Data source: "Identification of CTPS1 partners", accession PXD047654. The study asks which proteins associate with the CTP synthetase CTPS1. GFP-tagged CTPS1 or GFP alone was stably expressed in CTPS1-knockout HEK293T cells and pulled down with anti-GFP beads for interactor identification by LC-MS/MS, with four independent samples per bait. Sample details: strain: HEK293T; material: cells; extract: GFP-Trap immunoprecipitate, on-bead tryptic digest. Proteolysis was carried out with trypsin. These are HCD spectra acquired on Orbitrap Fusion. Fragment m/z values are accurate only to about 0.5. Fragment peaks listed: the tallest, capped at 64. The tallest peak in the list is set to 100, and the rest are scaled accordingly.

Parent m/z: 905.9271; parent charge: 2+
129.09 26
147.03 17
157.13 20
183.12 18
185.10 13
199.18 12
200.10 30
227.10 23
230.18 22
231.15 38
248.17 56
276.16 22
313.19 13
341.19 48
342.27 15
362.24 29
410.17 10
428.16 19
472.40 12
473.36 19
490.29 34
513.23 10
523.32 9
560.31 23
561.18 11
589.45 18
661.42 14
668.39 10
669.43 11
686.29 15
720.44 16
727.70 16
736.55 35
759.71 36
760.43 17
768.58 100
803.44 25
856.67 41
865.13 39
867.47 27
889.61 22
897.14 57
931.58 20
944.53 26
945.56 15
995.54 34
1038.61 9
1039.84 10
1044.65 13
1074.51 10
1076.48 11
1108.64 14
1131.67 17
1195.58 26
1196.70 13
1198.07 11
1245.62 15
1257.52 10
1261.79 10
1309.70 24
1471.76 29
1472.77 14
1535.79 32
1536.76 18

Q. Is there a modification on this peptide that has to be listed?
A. Yes. Mods: oxidation on M9.

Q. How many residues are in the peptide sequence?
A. Length: 16 residues.

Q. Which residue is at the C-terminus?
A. K = lysine.

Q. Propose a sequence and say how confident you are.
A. QFPENSLQM(+15.99)MVQSGAK [85%]; QFPENSLQMM(+15.99)VQSGAK [15%]
Localization is not certain.

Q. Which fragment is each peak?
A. y1 at 147.03, y4 at 362.24, y5 at 490.29, y6 at 589.45, y7 at 720.44, y8 at 867.47, y9 at 995.54, y10 at 1108.64, y11 at 1195.58, y12 at 1309.70, y14 at 1535.79, y14++ at 768.58, b2 at 276.16, b8 at 944.53, b13 at 1536.76, y1-H2O at 129.09, y5-H2O at 472.40, y5-NH3 at 473.36, b6-NH3 at 686.29, b9-NH3 at 1074.51, a2 at 248.17, prec-H2O++ at 897.14, b8 isotope at 945.56, y11 isotope at 1196.70